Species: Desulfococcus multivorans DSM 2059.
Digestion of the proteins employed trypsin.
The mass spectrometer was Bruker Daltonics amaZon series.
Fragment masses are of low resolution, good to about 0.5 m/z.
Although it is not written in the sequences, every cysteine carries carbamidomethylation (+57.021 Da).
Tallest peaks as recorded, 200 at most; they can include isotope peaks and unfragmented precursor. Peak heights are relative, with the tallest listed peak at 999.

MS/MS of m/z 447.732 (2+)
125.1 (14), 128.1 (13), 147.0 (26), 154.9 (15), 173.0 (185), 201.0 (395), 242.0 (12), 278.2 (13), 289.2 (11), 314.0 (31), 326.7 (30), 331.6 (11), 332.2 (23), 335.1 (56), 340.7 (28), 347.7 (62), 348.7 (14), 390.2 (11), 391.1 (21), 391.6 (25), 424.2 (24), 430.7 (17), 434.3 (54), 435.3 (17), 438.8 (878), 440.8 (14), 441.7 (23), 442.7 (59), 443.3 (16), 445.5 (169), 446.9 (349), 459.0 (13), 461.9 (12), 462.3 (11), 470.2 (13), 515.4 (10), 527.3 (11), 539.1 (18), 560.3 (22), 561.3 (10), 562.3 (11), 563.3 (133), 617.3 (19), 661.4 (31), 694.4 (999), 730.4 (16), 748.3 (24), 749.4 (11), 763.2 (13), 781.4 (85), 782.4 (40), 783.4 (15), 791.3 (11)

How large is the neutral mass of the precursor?
The calculation (m/z − 1.00728) × 2 returns 893.449 Da.

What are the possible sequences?
1. LSMEVGMK - 99%

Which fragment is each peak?
147.0 y1
335.1 y3
434.3 y4
563.3 y5
694.4 y6
347.7 y6^2
781.4 y7
391.1 y7^2
201.0 b2
332.2 b3
560.3 b5
748.3 b7
314.0 b3-18
173.0 a2
438.8 parent-18^2
435.3 y4 isotope
561.3 b5 isotope
749.4 b7 isotope
782.4 y7 isotope

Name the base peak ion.
m/z 694.4 is due to y6, that is, the last 6 residues (MEVGMK), charge 1+.